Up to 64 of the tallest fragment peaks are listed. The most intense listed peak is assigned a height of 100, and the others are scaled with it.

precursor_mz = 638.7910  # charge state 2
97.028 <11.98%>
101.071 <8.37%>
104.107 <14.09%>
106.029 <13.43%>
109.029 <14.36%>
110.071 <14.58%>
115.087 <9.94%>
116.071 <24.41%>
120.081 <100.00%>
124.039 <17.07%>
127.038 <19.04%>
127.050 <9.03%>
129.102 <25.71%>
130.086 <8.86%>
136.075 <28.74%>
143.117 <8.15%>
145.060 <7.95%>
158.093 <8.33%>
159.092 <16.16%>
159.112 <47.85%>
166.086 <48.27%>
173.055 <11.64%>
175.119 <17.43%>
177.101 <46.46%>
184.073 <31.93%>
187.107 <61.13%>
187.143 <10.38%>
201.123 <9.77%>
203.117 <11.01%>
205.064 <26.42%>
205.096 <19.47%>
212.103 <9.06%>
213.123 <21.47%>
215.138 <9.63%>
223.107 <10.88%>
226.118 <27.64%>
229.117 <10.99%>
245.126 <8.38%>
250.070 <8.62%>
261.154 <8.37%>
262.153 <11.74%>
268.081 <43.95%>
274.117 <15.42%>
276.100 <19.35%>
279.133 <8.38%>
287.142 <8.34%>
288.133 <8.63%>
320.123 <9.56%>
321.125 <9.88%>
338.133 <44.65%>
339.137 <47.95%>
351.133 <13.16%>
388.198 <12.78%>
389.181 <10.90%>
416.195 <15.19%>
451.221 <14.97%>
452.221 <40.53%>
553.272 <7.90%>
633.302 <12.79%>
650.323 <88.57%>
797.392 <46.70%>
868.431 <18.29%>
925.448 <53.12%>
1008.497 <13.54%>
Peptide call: GFM(+15.99)GAFPQYSR
Reliability: 99%
Could also be: nothing close
Mods: oxidation on M3; Theoretical neutral mass: 1275.5706 Da; Bonds covered: 8 of 10; Neutral mass: 1275.567 Da; Stretches of unproven order: G1-F2, Q8-Y9
Interpreted peaks:
- 101.071: imm(Q)
- 120.081: imm(F)
- 136.075: imm(Y)
- 158.093: y_1-NH3+
- 175.119: y_1+
- 177.101: a_2+
- 205.096: b_2+
- 245.126: y_2-NH3+
- 262.153: y_2+
- 276.100: int. M(+15.99)GA
- 288.133: b_3-CH4SO+
- 389.181: int. PQY
- 416.195: b_5-CH4SO+
- 553.272: y_4+
- 633.302: y_5-NH3+
- 650.323: y_5+
- 797.392: y_6+
- 868.431: y_7+
- 925.448: y_8+

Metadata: Derived from Aspergillus niger. The study asks whether a single Aspergillus niger colony adapts its molecular responses locally when different parts of it grow on spatially separated carbon substrates (glucose, wheat bran, sugar beet pulp). Colony sections were profiled by transcriptomics, proteomics and metabolomics; this dataset holds a proteomics run. Sample details: extract: tryptic peptides. Proteins were subjected to digestion with trypsin. The experiment used Q Exactive as its mass spectrometer.